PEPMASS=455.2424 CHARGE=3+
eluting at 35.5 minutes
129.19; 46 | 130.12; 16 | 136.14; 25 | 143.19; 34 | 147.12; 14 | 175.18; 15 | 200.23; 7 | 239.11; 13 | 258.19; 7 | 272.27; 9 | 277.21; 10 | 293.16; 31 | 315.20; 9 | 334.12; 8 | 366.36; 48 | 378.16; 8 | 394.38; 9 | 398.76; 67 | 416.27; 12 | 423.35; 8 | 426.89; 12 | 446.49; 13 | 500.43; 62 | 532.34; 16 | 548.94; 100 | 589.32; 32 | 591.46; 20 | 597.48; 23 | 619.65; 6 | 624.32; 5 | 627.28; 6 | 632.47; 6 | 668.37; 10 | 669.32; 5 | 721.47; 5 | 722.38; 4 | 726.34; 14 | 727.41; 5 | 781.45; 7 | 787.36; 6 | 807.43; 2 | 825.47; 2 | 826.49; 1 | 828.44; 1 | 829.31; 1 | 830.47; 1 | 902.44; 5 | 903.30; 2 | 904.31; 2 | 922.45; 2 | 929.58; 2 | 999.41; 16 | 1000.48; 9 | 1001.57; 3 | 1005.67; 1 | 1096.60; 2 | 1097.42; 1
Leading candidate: GLPPPDYAHLQR
Match probability: 99%
Alternatives: none found
Modified residues: none | Molecular formula: C62H94N18O17 | Mass error: +0.7 ppm | Explained intensity: 57% | Backbone bonds with an ion: 9 of 11 | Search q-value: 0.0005 | Taxon: Mus musculus | Measured neutral mass: 1362.705 Da | Residues whose order the peaks leave open: G1-L2, L10-Q11
Interpreted peaks:
y9++ 548.94
y10+++ 398.76
y8++ 500.43
y9+++ 366.36
a2 143.19
imm(Y) 136.14
y10++ 597.48
y8 999.41
y1 175.18
y3 416.27
y4++ 277.21
y6++ 394.38
y8 isotope 1000.48
y8+++ 334.12
y6 787.36
y7 902.44
y5 624.32
y7 isotope 903.30
y9 1096.60
y9 isotope 1097.42

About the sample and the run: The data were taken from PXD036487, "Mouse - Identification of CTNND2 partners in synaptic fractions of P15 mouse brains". The origin of the sample is Mus musculus. Experimental condition: strain: Swiss; material: brain synaptic membrane fraction; time: postnatal day 15. Protease for the digest: trypsin. The spectra come from Orbitrap Fusion, and fragmentation was by HCD. Expect fragment mass errors of up to 0.5 m/z.